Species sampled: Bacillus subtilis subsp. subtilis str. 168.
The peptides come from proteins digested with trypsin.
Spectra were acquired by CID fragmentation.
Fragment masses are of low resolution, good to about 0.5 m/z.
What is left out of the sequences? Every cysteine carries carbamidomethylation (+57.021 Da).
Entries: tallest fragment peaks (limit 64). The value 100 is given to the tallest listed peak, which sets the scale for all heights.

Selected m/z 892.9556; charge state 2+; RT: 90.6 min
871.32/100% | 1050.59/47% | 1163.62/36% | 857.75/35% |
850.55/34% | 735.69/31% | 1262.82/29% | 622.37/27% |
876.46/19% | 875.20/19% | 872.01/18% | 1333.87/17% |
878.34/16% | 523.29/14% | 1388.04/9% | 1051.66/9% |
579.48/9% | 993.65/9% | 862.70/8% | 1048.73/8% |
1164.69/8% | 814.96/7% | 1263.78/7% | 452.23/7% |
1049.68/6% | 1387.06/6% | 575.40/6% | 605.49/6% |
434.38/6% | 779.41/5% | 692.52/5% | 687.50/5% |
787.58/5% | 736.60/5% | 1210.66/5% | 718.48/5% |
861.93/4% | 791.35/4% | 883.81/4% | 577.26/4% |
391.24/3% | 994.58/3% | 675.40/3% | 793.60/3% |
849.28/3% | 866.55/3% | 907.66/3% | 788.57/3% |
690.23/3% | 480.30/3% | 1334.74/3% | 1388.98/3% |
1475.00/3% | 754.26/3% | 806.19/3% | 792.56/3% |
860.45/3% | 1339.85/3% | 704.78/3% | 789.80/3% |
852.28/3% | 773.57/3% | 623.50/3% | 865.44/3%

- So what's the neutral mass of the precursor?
  1783.897 Da, from (m/z − 1.00728) × 2.

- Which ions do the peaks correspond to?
  434.38 b4-H2O+; 452.23 b4+; 523.29 b5+; 575.40 y5+; 622.37 b6+; 623.50 b6+ isotope; 690.23 y6+; 735.69 b7+ or y14++; 773.57 y7-H2O+; 779.41 y15++; 791.35 y7+; 814.96 y16++; 860.45 y8-H2O+; 878.34 y8+; 907.66 b9+; 993.65 y9+; 1050.59 y10+; 1051.66 y10+ isotope; 1163.62 y11+; 1164.69 y11+ isotope; 1210.66 b12+; 1262.82 y12+; 1263.78 y12+ isotope; 1333.87 y13+; 1334.74 y13+ isotope; 1339.85 b13+

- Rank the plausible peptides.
  [Carbamyl]-IASHAVIGDSTDESVLK
Certainty: 0.85
Competing matches: something unlisted [0.15]

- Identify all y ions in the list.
  y5, y6, y7, y8, y9, y10, y11, y12, y13, y15 and y16.

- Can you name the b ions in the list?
  b4, b5, b6, b9, b12 and b13.

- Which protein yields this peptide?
  Ktr system potassium uptake protein C (ktrC, P39760), residues 44 to 60.

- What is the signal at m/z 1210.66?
  m/z: 1210.66 | Ion: b12+ | Description: the first 12 residues (IASHAVIGDSTD), charge 1+